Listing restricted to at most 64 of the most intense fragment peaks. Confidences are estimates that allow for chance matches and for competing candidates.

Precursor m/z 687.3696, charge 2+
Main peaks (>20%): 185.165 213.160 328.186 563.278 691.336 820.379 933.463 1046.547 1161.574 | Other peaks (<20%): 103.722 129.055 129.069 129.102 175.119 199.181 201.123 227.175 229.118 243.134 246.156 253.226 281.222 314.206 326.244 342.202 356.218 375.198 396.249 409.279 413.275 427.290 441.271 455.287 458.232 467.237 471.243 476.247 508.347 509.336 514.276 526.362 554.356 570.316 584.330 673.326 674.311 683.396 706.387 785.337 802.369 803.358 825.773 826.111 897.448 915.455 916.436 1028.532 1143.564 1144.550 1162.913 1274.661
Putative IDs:
1. VLDLLEQSTEAR (confident, 99%)
Theoretical neutral mass: 1372.7198 Da; Mass error: +3.5 ppm; Cleavages seen: 11 of 11; Protein: 2-amino-3-ketobutyrate coenzyme A ligase (kbl, B2ULD3); Residues: 289-300; Taxon: Akkermansia muciniphila; Order taken from the database: none
Interpreted peaks:
y7 820.38
y10 1161.57
y8 933.46
b3 328.19
a2 185.17
y6 691.34
y5 563.28
b2 213.16
y9 1046.55
b4 441.27
internal LDL 342.20
a4 413.28
internal LD 229.12
y2 246.16
y4 476.25
y7-H2O 802.37
y11 1274.66
internal LDLL 455.29
internal LD-CO 201.12
y1 175.12
y6-NH3 674.31
y7-NH3 803.36
b5 554.36
internal DLLE 471.24
y6-H2O 673.33
y3 375.20
y10-NH3 1144.55
y10-H2O 1143.56
a5 526.36
internal LL 227.18
y8-NH3 916.44
internal LE 243.13
internal LL-CO 199.18
y8-H2O 915.46
b6 683.40
y8^2 467.24
internal LLE 356.22
y4-H2O 458.23
y9-H2O 1028.53

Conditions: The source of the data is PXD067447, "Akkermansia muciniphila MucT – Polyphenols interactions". Sample organism: Akkermansia muciniphila ATCC BAA-835. Experimental condition: strain: MucT (ATCC BAA-835); material: cells; medium: basal medium; treatment: vehicle control; time: 12 h. Peptides were produced with trypsin as the protease. MS2 spectra: HCD, acquired on Orbitrap Exploris 480.